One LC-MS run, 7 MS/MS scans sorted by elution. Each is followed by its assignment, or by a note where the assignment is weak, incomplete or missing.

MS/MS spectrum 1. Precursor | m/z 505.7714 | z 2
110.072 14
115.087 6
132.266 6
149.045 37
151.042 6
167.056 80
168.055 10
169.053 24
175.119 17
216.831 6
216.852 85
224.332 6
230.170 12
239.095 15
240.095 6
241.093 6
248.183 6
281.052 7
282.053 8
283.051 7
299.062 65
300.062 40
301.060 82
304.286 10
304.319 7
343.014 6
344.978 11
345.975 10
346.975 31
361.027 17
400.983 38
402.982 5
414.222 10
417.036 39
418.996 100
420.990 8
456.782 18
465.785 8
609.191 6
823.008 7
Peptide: no confident match

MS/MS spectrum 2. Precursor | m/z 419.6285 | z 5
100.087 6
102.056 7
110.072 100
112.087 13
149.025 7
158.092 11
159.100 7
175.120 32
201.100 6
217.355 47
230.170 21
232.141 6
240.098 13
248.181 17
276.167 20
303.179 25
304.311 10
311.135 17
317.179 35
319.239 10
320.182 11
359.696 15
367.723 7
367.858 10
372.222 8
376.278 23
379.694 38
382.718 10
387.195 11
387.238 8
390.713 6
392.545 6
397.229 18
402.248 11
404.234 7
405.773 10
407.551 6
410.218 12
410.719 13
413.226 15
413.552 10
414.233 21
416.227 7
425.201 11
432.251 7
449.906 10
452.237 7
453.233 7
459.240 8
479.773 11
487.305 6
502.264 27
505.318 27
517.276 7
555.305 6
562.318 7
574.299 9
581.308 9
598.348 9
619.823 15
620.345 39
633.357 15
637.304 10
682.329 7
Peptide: unassigned

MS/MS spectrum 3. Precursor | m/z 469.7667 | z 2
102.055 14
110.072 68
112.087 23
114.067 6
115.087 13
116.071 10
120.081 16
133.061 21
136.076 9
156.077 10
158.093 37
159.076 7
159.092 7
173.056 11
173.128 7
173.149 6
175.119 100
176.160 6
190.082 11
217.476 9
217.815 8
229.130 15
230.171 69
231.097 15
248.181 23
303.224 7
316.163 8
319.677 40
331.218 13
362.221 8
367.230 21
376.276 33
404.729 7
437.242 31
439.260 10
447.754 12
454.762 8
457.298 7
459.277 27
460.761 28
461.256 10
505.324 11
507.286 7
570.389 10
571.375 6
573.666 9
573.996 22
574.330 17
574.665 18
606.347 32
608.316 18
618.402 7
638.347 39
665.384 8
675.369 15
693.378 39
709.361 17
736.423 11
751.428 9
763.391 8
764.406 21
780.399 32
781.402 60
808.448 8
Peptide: [TMT6plex]-TGAFSAR - likely, 75%
Fragment matches: 112.087 immonium R-NH3; 120.081 immonium F; 158.093 y1-NH3; 175.119 y1; 229.130 y2-NH3; 230.171 tag ion; 303.224 a1; 316.163 y3-NH3; 331.218 b1; 459.277 b3; 460.761 parent-H2O^2; 461.256 parent-NH3^2; 606.347 b4; 608.316 y6; 665.384 a5; 675.369 b5-H2O; 693.378 b5

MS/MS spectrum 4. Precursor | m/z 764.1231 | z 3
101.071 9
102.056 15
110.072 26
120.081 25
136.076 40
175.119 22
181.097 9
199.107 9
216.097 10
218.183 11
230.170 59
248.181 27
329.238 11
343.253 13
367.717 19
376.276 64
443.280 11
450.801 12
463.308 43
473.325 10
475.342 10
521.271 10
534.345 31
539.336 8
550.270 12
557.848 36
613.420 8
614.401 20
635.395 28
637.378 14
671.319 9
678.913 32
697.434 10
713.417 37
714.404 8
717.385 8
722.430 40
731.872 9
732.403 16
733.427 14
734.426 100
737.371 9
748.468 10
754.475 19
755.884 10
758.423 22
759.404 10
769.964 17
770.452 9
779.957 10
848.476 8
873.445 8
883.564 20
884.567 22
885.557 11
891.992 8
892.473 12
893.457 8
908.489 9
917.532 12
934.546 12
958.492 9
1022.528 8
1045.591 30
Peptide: [TMT6plex]-K[TMT6plex]VVDVDLESLPSSSK[TMT6plex] - probable, 95%
Share of listed intensity explained: 50%; Bond coverage: 9 of 14; Organism: Rattus norvegicus
Fragment matches: 102.056 immonium E; 230.170 tag ion; 367.717 y5^2; 376.276 y1; 450.801 b4^2; 463.308 y2; 557.848 b6^2; 614.401 b7^2; 637.378 y4; 678.913 b8^2; 713.417 b9-H2O^2; 722.430 b9^2; 734.426 y5; 769.964 b10-H2O^2; 770.452 b10-NH3^2; 883.564 b4-NH3; 884.567 b4-NH3 isotope; 934.546 y7; 1045.591 y8-H2O

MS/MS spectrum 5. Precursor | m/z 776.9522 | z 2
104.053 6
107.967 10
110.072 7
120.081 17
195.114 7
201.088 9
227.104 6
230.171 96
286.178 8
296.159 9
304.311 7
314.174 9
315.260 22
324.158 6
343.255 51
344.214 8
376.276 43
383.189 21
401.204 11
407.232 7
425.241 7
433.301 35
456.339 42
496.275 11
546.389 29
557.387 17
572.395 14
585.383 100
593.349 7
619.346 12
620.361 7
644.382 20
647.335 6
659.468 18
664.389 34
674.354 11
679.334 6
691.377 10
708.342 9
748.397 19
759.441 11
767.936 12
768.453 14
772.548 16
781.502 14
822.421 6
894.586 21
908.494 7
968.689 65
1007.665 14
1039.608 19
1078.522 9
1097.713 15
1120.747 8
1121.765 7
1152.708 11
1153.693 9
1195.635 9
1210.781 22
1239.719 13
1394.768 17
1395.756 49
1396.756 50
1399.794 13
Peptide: not identified
A peptide near this m/z would explain some peaks: [TMT6plex]-LLEPVLLLGK[TMT6plex]/2 at m/z 777.03, with 376.276 y1; 433.301 y2; 456.339 b2; 585.383 b3; 659.468 y4; 772.548 y5; 781.502 b5; 894.586 b6; 1007.665 b7; 1097.713 y8; 1120.747 b8

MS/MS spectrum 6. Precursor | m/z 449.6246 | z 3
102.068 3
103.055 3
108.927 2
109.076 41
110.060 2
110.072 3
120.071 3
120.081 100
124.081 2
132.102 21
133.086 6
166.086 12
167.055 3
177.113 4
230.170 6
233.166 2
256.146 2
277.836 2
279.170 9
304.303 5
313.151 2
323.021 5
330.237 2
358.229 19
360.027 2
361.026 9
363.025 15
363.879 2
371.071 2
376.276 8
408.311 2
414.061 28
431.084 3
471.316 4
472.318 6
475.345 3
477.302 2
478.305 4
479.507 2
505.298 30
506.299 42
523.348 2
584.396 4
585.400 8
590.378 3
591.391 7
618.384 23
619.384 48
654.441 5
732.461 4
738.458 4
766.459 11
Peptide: unassigned

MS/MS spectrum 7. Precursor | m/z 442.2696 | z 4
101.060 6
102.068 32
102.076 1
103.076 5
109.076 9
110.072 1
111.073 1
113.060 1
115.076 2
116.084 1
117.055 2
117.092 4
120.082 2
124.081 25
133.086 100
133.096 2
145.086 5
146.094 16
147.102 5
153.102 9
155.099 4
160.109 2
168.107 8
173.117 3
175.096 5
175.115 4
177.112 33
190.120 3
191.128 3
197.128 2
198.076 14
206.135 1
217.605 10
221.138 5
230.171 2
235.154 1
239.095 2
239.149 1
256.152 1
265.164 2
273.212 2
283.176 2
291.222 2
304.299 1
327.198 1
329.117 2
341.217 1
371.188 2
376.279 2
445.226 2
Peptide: no confident match

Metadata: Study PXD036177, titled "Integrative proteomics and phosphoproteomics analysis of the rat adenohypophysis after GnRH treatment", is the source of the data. The biological material was derived from Rattus norvegicus. The sample: material: adenohypophysis; multiplexed conditions: negative control and GnRH (gonadorelin) treated. Proteolysis was carried out with trypsin. Run on Q Exactive HF, fragmented with HCD.